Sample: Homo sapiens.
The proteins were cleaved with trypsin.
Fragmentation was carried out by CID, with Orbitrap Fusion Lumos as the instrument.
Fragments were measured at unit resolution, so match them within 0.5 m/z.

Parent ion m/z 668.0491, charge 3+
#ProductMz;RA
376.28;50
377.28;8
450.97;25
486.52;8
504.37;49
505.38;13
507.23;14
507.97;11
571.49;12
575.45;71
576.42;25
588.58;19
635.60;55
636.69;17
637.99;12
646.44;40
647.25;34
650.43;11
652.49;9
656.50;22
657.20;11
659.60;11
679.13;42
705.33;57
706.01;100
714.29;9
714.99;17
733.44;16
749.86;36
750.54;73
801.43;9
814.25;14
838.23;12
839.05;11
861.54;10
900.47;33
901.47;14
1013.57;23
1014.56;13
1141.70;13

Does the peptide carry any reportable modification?
Yes (a TMT 6/10/11-plex tag on the N-terminus and a TMT 6/10/11-plex tag on K14).

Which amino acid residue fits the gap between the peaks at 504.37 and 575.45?
The residue mass of alanine (A) is 71.04, which matches the gap of 71.08.

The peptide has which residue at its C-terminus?
Lysine, symbol K.

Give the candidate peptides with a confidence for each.
[+229.1629]-TVEQNVLQQSAAQK[+229.1629], 0.99

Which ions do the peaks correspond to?
y1+	376.28
y2+	504.37
y3+	575.45
y4+	646.44
y5+	733.44
y6+	861.54
b5+	801.43
b6+	900.47
b6++	450.97
b7+	1013.57
b7++	507.23
b8+	1141.70
b8++	571.49
b9++	635.60
b10++	679.13
b12++	749.86
b13++	814.25
b11-H2O++	705.33
y1+ 13C	377.28
y2+ 13C	505.38
y3+ 13C	576.42
b6+ 13C	901.47
b7+ 13C	1014.56

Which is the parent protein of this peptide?
Ubiquitin carboxyl-terminal hydrolase 25 (USP25, Q9UHP3), residues 2 to 15.

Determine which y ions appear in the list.
y1, y2, y3, y4, y5 and y6.

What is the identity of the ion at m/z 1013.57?
m/z 1013.57 is b7+: the first 7 residues (TVEQNVL), charge 1+.